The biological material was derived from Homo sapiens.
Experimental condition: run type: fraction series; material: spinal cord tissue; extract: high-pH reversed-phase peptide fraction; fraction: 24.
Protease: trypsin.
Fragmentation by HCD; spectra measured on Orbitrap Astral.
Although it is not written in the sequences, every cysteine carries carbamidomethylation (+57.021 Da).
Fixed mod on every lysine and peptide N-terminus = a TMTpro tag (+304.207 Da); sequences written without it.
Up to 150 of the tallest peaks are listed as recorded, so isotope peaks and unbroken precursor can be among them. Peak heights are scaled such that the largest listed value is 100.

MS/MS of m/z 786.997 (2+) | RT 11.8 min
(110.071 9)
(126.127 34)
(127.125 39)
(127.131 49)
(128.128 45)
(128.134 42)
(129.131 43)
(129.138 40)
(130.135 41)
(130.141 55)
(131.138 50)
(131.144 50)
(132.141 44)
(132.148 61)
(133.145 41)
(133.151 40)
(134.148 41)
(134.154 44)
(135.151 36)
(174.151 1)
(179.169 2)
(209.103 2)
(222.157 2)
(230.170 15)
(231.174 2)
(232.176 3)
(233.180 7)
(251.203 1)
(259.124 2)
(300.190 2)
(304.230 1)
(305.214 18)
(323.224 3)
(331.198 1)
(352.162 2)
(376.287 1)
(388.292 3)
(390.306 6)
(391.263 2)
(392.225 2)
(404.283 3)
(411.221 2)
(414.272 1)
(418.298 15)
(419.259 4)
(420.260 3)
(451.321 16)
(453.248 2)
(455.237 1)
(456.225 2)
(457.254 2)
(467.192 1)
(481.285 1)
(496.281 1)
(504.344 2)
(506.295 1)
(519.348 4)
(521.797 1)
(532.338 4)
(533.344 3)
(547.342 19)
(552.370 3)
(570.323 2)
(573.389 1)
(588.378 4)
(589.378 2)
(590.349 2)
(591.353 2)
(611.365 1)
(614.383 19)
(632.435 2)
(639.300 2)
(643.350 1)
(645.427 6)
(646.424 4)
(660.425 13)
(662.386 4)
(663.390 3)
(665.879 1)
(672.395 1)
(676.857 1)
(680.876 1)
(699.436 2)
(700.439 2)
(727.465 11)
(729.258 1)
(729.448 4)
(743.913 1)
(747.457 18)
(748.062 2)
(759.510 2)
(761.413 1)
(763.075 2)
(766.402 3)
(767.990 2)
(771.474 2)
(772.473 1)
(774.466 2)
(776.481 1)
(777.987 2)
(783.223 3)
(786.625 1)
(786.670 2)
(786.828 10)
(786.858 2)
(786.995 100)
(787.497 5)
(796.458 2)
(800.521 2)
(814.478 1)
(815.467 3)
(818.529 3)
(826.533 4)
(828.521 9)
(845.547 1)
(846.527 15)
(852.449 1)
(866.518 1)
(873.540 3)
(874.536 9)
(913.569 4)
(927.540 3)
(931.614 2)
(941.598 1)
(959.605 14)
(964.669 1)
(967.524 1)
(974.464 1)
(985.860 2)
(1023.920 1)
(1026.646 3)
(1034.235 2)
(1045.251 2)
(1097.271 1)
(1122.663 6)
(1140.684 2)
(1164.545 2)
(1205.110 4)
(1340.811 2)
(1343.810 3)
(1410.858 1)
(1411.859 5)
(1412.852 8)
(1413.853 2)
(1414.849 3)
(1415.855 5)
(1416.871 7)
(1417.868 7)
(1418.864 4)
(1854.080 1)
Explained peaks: 786.995 precursor^2 | 132.148 reporter ion | 130.141 reporter ion | 131.138 reporter ion | 131.144 reporter ion | 127.131 reporter ion | 128.128 reporter ion | 132.141 reporter ion | 134.154 reporter ion | 129.131 reporter ion | 128.134 reporter ion | 134.148 reporter ion | 130.135 reporter ion | 133.145 reporter ion | 133.151 reporter ion | 129.138 reporter ion | 127.125 reporter ion | 135.151 reporter ion | 126.127 reporter ion | 547.342 b2 | 614.383 y2 | 305.214 intact tag | 747.457 b4 | 451.321 y1 | 846.527 b5 | 418.298 b1 | 959.605 b6 | 660.425 b3 | 727.465 y3 | 828.521 b5-H2O | 390.306 a1 | 1122.663 b7 | 787.497 precursor^2 M+1 | 826.533 y4 | 913.569 y5 | 729.448 b4-H2O | 519.348 a2 | 818.529 a5 | 1026.646 y6 | 931.614 a6 | 300.190 internal LSV | 632.435 a3 | 777.987 precursor-H2O^2 | 941.598 b6-H2O
Suggested sequence: LELSVLYK
Conf.: 99%
Mods: only the fixed ones
Bonds covered: 7 of 7
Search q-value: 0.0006
Protein match: Ubiquitin thioesterase OTUB1 (OTUB1, Q96FW1)
Position in protein: 52-59
Taxon: Homo sapiens
Precursor neutral mass: 1571.979 Da
Order taken from the database: none